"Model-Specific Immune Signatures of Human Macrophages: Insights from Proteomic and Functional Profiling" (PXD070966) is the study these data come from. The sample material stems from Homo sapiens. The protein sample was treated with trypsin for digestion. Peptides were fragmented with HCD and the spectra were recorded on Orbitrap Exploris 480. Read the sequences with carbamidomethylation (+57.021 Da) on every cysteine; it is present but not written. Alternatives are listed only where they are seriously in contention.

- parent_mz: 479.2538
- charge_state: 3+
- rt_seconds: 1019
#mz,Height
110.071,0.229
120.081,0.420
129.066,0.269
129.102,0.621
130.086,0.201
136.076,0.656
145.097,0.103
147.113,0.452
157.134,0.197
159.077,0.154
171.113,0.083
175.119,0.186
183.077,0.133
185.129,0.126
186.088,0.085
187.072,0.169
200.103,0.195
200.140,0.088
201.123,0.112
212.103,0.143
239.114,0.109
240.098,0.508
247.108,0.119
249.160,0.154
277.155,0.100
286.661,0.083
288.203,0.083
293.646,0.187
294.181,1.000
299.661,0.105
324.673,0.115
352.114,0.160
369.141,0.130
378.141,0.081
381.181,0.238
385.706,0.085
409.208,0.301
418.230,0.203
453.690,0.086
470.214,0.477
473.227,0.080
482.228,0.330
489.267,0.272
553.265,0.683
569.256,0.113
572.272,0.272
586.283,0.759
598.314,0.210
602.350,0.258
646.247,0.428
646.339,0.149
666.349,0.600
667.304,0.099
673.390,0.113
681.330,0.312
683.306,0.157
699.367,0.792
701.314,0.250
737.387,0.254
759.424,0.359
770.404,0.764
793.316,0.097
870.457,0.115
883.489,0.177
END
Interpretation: KAEEQLALATSM[Oxidation]K (0.99)
Molecular formula: C60H106N16O22S
Error: +0.5 ppm
Share of listed intensity explained: 44%
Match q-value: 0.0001
Protein: Neutrophil cytosol factor 2 (NCF2, P19878)
Residues: 139-151
Taxon: Homo sapiens
Measured neutral mass: 1434.740 Da
Peak labels: 699.367 = b6 | 770.404 = b7 | 586.283 = b5 | 553.265 = y5 | 129.102 = y1-18 | 666.349 = y6 | 147.113 = y1 | 482.228 = y4 | 489.267 = y5-64 | 602.350 = y6-64 | 737.387 = y7 | 381.181 = y3 | 418.230 = y4-64 | 130.086 = y1-17 | 293.646 = b5(2+) | 883.489 = b8 | 324.673 = y6-18(2+) | 673.390 = y7-64 | 569.256 = b5-17 | 200.140 = b2 | 385.706 = b7(2+)